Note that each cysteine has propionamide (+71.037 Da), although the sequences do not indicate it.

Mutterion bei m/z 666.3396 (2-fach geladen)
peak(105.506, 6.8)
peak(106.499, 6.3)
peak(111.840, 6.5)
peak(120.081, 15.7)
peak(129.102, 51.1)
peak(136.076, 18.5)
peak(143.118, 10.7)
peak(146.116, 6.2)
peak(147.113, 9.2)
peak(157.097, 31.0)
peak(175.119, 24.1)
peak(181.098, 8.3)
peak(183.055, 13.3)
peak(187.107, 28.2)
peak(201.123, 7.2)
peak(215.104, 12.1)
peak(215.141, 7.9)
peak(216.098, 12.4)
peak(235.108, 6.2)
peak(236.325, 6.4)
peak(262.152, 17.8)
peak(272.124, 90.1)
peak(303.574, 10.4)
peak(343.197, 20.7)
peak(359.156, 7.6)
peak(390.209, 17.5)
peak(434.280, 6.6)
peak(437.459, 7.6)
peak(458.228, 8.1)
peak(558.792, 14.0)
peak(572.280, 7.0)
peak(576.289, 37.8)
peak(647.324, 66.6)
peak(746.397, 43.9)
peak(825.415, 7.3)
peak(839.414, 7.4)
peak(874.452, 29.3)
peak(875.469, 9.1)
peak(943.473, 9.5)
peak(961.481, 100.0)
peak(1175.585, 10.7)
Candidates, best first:
- GVDVSQVAWQSR - firm
Modifications: none | Theoretical neutral mass: 1330.6630 Da | Share of listed intensity explained: 72% | From protein: Ketohexokinase (Fructokinase) (KHK, Q0II75) | Residues: 125-136 | Species: Bos taurus | Order not shown by the fragments: G1-V2
Fragment ions:
129.102 → a2
157.097 → b2
175.119 → y1
187.107 → int. VS
215.104 → int. VD
216.098 → int. SQ
262.152 → y2
272.124 → b3
390.209 → y3
458.228 → b5
576.289 → y4
647.324 → y5
746.397 → y6
874.452 → y7
943.473 → y8-H2O
961.481 → y8
1175.585 → y10

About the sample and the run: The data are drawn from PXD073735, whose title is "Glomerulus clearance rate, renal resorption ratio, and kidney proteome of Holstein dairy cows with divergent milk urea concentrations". The sample was obtained from Bos taurus. Protease used: trypsin. The mass spectrometer was Q Exactive HF.